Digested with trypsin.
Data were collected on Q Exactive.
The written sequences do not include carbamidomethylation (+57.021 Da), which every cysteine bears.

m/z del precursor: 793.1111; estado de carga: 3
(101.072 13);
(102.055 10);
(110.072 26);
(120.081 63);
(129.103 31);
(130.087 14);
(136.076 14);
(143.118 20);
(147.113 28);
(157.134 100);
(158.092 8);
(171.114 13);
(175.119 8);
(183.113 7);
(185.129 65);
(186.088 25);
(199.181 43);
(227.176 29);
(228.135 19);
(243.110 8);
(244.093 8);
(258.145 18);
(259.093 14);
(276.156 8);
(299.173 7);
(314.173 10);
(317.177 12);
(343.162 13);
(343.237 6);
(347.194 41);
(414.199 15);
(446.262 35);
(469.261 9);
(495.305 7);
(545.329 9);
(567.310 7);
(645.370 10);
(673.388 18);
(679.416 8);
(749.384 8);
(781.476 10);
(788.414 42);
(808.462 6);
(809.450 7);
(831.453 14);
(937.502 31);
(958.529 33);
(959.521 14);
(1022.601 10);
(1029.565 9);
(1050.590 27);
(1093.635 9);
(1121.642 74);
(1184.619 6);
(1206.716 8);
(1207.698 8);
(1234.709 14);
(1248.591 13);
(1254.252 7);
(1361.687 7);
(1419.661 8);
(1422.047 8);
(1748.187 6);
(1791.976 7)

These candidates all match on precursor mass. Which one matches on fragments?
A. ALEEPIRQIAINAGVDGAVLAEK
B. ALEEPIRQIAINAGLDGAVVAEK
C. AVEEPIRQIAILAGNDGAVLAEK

Answer: B, ALEEPIRQIAINAGLDGAVVAEK. Count of matched b and y ions: 14 for A, 17 for B and 5 for C.

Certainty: 99%
Peak assignments: imm Q 101.07 | imm E 102.06 | y1-H2O 129.10 | y1-NH3 130.09 | int GL-CO 143.12 | y1 147.11 | a2 157.13 | int NA-CO 158.09 | int GL 171.11 | b2 185.13 | int NA 186.09 | int IN 228.14 | int NAG 243.11 | int DGA 244.09 | y2-H2O 258.15 | int EE 259.09 | y2 276.16 | int AIN 299.17 | b3 314.17 | int GLDG 343.16 | y3 347.19 | y4 446.26 | b8²⁺ 469.26 | int PIRQ 495.31 | y5 545.33 | y7 673.39 | y8 788.41 | b7 809.45 | b8 937.50 | y10 958.53 | a9 1022.60 | y11 1029.57 | b9 1050.59 | a10 1093.64 | b10 1121.64 | a11 1206.72 | b11 1234.71